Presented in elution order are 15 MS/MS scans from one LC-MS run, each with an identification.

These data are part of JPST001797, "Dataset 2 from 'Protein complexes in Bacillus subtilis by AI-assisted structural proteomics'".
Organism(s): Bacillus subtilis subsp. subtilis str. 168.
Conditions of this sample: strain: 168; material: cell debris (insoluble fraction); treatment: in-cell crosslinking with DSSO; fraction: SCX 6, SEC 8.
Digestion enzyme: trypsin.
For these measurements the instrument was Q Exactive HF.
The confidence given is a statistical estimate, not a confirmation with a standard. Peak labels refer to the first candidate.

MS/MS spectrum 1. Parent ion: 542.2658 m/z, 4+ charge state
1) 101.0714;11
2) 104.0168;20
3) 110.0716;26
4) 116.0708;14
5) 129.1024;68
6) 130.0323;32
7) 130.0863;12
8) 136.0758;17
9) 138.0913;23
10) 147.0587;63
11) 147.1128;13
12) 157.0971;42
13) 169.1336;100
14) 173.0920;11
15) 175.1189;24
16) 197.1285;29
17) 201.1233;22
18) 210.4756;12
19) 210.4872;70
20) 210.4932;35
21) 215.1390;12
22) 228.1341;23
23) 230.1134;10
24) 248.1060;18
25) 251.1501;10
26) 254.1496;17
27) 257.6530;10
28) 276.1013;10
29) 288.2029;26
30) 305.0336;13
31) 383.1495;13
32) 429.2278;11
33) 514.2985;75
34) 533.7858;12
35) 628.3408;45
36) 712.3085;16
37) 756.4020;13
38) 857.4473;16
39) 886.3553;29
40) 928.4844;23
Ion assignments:
y1 +R	175.12
y2 +L	288.20
y4 +PE	514.30
y4++	257.65
y5 +N	628.34
y6 +Q	756.40
y7 +T	857.45
y7++	429.23
y8 +A	928.48
b3 +AC[+71.0371]H	383.15
b6 +LDT	712.31
b7 +C[+71.0371]	886.36
y10-H2O++	533.79
int GVA	228.13
int PVG	254.15
imm Q	101.07
imm H	110.07
First choice: AC[+71.0371]HLDTC[+71.0371]PVGVATQNPELR
Estimated confidence: 0.90
Could also be: none close
From protein: Glutamate synthase [NADPH] large chain (gltA, P39812)

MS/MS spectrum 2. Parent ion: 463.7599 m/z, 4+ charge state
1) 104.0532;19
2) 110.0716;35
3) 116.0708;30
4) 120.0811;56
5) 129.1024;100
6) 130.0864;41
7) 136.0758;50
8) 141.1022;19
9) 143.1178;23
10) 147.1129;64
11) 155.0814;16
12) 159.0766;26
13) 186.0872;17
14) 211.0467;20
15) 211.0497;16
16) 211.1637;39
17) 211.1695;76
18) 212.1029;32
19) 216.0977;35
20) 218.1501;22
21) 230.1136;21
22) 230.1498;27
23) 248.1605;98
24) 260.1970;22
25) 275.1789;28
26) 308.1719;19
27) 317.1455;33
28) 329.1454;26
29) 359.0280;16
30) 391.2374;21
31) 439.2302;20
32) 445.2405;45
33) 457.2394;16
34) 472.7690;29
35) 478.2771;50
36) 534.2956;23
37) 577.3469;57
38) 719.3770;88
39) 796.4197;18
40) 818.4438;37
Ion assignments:
y1 +K	147.11
y2 +L	260.20
b3 +GLH	308.17
b5 +VA	478.28
b6 +V	577.35
y1-H2O	129.10
y1-NH3	130.09
b11-H2O++	472.77
a2	143.12
int GAT-H2O	212.10
int GAT	230.11
imm M	104.05
imm H	110.07
First choice: GLHVAVVGATGAVGQQM(ox)LK
Estimated confidence: 0.90
Could also be: none close
From protein: Aspartate-semialdehyde dehydrogenase (asd, Q04797)

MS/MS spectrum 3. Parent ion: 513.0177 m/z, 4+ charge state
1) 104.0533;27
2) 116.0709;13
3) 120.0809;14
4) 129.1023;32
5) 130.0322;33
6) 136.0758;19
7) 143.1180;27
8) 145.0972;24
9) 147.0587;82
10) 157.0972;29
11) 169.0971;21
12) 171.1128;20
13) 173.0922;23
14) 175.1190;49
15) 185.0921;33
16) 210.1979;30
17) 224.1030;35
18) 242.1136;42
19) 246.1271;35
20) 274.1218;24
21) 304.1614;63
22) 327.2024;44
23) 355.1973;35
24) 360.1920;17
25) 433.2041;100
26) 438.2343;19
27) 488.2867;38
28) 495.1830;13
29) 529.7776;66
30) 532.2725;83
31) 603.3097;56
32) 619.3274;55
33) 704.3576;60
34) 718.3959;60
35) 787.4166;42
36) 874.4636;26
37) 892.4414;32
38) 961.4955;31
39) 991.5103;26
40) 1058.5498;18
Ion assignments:
y1 +R	175.12
y2 +E	304.16
y3 +E	433.20
y4 +V	532.27
y5 +A	603.31
y6 +T	704.36
y8 +GI	874.46
y9 +S	961.50
y10 +P	1058.55
y10++	529.78
b4	488.29
b5 +M	619.33
b6 +V	718.40
b7 +C[+71.0371]	892.44
b8 +V	991.51
int GI-CO	143.12
int TA-CO	145.10
int PS-CO	157.10
int GI	171.11
int TA	173.09
int PS	185.09
int PSG-H2O	224.10
int PSG	242.11
int VC[+71.0371]-CO	246.13
int VC[+71.0371]	274.12
int PSGI	355.20
int PYV	360.19
imm M	104.05
imm Y	136.08
First choice: KPYVMVC[+71.0371]VPSGITAVEER
Estimated confidence: 0.90
Could also be: none close
From protein: Cell shape-determining protein MreB (mreB, Q01465)

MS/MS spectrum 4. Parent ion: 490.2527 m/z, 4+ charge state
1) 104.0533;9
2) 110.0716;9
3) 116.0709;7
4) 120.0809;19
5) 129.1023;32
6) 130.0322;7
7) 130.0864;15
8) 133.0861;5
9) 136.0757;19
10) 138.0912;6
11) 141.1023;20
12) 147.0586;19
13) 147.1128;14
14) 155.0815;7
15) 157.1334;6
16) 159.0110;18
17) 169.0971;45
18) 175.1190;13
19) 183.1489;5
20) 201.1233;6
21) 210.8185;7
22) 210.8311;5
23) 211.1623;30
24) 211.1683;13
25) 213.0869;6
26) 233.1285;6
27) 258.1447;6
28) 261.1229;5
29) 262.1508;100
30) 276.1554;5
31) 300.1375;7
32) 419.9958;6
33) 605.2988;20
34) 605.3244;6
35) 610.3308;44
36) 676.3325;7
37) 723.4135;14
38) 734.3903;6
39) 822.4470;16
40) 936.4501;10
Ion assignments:
y1 +K	147.11
y2 +E	276.16
y5 +PTM	605.30
y6 +A	676.33
y8 +PY	936.45
b6	610.33
b7 +I	723.41
y1-H2O	129.10
y1-NH3	130.09
y2-H2O	258.14
int PAM	300.14
imm M	104.05
imm Y	136.08
First choice: RLAGPDIPAMPYAPTMEK
Estimated confidence: 0.90
Could also be: none close
From protein: 2-oxoisovalerate dehydrogenase subunit beta (bfmBAB, P37941)

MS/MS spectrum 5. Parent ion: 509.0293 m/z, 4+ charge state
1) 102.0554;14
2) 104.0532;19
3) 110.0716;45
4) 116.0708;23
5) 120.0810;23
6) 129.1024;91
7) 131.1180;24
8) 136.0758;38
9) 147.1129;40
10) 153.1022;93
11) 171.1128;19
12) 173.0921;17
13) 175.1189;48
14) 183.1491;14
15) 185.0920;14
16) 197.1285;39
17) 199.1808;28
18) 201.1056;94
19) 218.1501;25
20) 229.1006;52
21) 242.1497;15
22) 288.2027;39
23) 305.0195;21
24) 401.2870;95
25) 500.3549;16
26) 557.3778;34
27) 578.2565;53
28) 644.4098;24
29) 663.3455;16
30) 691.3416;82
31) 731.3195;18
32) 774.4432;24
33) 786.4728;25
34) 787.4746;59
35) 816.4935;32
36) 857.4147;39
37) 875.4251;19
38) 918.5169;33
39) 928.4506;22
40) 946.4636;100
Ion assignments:
y1 +R	175.12
y2 +I	288.20
y3 +L	401.29
y4 +V	500.35
y5 +G	557.38
y6 +S	644.41
y8 +TA	816.49
b2 +AT	173.09
b7	731.32
imm E	102.06
imm M	104.05
First choice: ATKGEEDLM(ox)IITASGVLIR
Estimated confidence: 0.99
Could also be: none close
From protein: DNA gyrase subunit A (gyrA, P05653)

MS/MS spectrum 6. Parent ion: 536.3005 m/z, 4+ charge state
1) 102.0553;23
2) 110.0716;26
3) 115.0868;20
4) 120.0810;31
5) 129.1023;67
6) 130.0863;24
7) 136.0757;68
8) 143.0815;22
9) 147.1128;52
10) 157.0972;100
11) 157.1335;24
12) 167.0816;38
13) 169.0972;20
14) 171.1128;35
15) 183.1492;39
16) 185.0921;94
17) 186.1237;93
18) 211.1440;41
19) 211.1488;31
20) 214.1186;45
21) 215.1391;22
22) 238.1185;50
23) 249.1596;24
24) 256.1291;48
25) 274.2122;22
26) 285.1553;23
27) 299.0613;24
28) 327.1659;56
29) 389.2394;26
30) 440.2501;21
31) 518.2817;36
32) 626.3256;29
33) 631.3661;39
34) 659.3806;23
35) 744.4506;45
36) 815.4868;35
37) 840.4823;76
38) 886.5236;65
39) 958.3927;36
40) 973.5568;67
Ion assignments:
y1 +K	147.11
y7	840.48
b2 +NV	214.12
b3 +A	285.16
b6 +LNN	626.33
y1-H2O	129.10
y1-NH3	130.09
a2	186.12
imm E	102.06
imm Y	136.08
First choice: NVALNNLTSVYIPPIKEEK
Estimated confidence: 0.90
Could also be: none close
From protein: Uncharacterized protein YabN (yabN, P37556)

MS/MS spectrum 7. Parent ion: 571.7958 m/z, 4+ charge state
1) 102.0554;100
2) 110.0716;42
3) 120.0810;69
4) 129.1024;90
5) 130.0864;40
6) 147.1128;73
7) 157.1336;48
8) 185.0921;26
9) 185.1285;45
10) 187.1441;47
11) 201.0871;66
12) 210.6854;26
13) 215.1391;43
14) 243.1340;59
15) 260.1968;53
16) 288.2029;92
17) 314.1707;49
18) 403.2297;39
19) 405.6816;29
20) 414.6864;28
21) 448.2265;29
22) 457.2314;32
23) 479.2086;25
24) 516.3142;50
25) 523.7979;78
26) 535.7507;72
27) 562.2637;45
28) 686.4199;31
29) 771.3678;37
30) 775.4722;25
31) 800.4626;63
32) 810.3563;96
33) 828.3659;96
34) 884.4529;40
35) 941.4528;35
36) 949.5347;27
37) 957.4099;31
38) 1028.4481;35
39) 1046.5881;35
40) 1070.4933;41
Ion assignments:
y2 +LR	288.20
y3 +D	403.23
y4 +I	516.31
y6 +GL	686.42
y7 +N	800.46
b2 +LA	185.13
b8	828.37
b8++	414.69
b9 +I	941.45
b10 +E	1070.49
b10++	535.75
b8-H2O	810.36
b8-H2O++	405.68
b11-H2O++	562.26
a2	157.13
int TI-CO	187.14
int EA	201.09
int TI	215.14
int IE	243.13
int IEA	314.17
imm E	102.06
imm H	110.07
First choice: LASHSC[+71.0371]GTIEAETINGLIDLR
Estimated confidence: 0.90
Could also be: none close
From protein: Uncharacterized protein YvlB (yvlB, O34628)

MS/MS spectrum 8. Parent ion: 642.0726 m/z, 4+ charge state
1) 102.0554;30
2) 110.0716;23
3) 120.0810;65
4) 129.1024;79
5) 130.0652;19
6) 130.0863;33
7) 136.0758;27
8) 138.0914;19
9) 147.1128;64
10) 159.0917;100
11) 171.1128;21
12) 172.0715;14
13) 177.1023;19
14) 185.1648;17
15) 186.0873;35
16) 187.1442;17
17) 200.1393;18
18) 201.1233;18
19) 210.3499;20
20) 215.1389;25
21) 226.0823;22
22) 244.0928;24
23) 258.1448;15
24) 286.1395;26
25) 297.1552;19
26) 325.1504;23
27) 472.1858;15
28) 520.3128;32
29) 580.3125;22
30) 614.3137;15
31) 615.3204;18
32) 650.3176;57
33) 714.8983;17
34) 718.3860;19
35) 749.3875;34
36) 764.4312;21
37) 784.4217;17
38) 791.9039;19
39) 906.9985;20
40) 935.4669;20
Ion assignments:
y1 +K	147.11
y5	650.32
y6 +V	749.39
y7 +W	935.47
b5	614.31
b7 +IG	784.42
y1-H2O	129.10
y1-NH3	130.09
y2-H2O	258.14
imm E	102.06
imm F	120.08
imm W	159.09
First choice: LKNEEIGVGFNAATGEWVNM(ox)IEK
Estimated confidence: 0.90
Could also be: none close
From protein: Chaperonin GroEL (groEL, P28598)

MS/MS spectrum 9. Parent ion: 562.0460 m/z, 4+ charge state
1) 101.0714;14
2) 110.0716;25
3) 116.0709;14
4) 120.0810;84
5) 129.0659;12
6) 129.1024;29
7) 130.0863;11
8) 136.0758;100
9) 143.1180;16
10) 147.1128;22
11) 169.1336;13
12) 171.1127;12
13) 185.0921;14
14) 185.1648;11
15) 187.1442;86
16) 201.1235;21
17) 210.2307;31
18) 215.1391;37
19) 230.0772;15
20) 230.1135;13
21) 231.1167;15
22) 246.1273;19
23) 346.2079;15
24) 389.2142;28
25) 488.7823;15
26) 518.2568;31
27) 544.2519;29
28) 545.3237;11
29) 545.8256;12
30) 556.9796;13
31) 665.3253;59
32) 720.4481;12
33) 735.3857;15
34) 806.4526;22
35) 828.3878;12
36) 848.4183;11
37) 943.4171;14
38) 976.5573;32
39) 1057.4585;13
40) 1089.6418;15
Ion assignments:
y1 +K	147.11
y4 +GGQ	389.21
y5 +E	518.26
y6 +F	665.33
y7 +Y	828.39
y8 +D	943.42
y9 +N	1057.46
b8	806.45
b10 +LG	976.56
b10++	488.78
b11 +L	1089.64
b11++	545.32
y1-H2O	129.10
y1-NH3	130.09
int GA	129.07
int LG-CO	143.12
int LG	171.11
int ND	230.08
imm Q	101.07
imm F	120.08
imm Y	136.08
b11++ isotope	545.83
First choice: LPRPVGADLGLVNDYFEGGQK
Estimated confidence: 0.99
Could also be: none close
From protein: Phosphoglucosamine mutase (glmM, O34824)

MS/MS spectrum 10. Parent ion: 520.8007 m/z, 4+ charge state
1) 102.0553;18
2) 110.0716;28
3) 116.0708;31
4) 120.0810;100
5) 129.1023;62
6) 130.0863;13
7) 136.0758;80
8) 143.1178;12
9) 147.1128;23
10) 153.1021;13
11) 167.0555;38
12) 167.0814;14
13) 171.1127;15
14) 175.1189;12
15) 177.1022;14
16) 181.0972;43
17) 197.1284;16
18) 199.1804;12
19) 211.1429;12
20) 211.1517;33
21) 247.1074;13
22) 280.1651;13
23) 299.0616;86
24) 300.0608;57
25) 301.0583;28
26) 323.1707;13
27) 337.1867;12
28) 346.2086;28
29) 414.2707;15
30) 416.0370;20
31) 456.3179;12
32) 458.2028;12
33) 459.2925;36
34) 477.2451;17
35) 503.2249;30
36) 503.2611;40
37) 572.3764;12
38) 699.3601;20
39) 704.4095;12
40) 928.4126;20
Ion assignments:
y1 +K	147.11
y3 +AQ	346.21
y4 +I	459.29
y5 +L	572.38
b4	414.27
y1-H2O	129.10
y1-NH3	130.09
b2-NH3	211.14
imm F	120.08
First choice: KVSVIGAGFTGATTAFLIAQK
Estimated confidence: 0.90
Could also be: none close
From protein: Malate dehydrogenase (mdh, P49814)

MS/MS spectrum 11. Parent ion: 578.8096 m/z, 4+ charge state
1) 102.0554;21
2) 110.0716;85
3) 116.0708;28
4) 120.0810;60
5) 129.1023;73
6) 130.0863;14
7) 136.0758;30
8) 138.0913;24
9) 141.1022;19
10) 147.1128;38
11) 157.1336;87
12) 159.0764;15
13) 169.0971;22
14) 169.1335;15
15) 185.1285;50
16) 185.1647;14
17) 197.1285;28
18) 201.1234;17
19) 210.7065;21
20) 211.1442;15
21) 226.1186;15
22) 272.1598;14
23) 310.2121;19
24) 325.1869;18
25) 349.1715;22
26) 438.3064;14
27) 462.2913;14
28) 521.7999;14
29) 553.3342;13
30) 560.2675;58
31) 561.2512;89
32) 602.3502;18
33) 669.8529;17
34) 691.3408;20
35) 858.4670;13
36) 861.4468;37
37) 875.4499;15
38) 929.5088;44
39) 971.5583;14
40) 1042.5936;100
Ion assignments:
y1 +K	147.11
y4 +TLT	462.29
y12++	669.85
b5	691.34
b7 +LG	861.45
y1-H2O	129.10
y1-NH3	130.09
y2-NH3++	116.07
imm E	102.06
imm Y	136.08
First choice: RYIEELGLPAYDAM(ox)VLTLTK
Estimated confidence: 0.90
Could also be: none close
From protein: Aspartyl/glutamyl-tRNA(Asn/Gln) amidotransferase subunit B (gatB, A0A086DQ38)

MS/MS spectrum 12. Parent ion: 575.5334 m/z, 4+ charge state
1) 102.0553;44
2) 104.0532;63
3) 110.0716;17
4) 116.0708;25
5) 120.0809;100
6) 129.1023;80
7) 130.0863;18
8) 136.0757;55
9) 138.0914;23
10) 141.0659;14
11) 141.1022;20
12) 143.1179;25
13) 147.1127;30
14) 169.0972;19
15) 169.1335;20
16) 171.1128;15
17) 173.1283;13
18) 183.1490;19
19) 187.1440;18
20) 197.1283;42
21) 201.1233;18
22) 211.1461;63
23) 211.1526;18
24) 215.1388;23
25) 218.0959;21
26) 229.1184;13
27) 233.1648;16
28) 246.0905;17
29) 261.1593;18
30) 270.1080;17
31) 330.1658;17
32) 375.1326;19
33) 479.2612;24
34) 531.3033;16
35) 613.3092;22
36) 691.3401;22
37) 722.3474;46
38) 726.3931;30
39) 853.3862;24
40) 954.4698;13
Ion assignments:
y1 +K	147.11
y4 +FNA	479.26
y6 +NE	722.35
y7 +M	853.39
b2 +AC[+71.0371]	246.09
b3 +E	375.13
y1-H2O	129.10
y1-NH3	130.09
y2-NH3	201.12
a2	218.10
imm E	102.06
imm M	104.05
imm F	120.08
First choice: AC[+71.0371]EASLSKPFLEVMNEFNAK
Estimated confidence: 0.90
Could also be: none close
From protein: Peptidyl-tRNA hydrolase (pth, P37470)

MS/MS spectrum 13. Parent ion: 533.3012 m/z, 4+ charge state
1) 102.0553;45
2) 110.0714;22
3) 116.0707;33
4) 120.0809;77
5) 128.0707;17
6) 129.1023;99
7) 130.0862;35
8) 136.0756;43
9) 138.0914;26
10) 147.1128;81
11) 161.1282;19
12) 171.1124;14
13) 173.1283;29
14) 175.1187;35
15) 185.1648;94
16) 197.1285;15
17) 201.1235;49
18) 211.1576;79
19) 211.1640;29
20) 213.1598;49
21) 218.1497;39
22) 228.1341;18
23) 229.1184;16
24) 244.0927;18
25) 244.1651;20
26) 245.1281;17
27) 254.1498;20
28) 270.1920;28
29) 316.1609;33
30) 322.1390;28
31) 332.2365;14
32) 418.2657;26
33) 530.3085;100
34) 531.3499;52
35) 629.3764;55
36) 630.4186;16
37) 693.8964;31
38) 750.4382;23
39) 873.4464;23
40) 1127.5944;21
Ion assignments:
y1 +K	147.11
y2 +A	218.15
y4 +SL	418.27
y5 +I	531.35
y6 +V	630.42
b2 +RI	270.19
b4 +PY	530.31
b5 +V	629.38
b7 +ED	873.45
y1-H2O	129.10
y1-NH3	130.09
y2-NH3	201.12
b3-H2O++	175.12
int IG	171.11
int VI-CO	185.16
int VI	213.16
int IN	228.13
int VE	229.12
int NE	244.09
imm E	102.06
imm Y	136.08
First choice: RIPYVEDIGTINEVISLAK
Estimated confidence: 0.99
Could also be: none close
From protein: Putative pyruvate, phosphate dikinase regulatory protein (yqfL, P54470)

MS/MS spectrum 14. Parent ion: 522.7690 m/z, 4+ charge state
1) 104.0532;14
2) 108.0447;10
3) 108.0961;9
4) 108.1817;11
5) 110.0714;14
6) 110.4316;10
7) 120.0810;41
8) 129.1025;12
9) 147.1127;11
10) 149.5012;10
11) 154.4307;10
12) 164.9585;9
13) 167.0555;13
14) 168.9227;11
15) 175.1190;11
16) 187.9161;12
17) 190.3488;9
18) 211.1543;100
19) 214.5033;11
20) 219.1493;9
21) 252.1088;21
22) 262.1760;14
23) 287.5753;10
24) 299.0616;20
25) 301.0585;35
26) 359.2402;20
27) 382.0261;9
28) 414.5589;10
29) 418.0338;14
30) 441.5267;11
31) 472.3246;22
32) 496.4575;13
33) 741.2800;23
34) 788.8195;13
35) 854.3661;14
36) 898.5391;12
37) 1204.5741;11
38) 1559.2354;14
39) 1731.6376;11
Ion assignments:
y1 +R	175.12
y3 +AI	359.24
y4 +L	472.32
b2 +NH	252.11
b7	741.28
b8 +I	854.37
imm M	104.05
imm H	110.07
imm F	120.08
First choice: NHSDTEGIIGMFVNTLAIR
Estimated confidence: 0.90
Could also be: none close
From protein: Surfactin synthase subunit 1 (srfAA, P27206)

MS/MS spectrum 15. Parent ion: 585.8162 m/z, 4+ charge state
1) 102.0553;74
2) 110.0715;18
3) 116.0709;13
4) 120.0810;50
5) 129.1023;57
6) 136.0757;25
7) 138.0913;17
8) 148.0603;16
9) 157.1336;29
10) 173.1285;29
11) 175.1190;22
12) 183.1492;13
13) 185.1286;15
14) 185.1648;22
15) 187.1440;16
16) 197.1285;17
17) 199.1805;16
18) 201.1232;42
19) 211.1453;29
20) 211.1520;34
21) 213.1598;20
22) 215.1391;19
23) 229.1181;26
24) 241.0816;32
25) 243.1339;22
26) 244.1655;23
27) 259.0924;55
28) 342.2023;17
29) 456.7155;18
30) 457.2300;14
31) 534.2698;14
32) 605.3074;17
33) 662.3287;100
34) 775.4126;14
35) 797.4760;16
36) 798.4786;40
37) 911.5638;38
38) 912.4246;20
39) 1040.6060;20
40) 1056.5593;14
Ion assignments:
y1 +R	175.12
y4 +EVM	534.27
y5 +A	605.31
y6 +G	662.33
y7 +I	775.41
b2 +IS	201.12
b9	912.42
b9++	456.72
a2	173.13
imm E	102.06
imm H	110.07
First choice: ISGHM(ox)LEGALVAGLLSIGAEVMR
Estimated confidence: 0.90
Could also be: none close
From protein: Phosphoglucosamine mutase (glmM, O34824)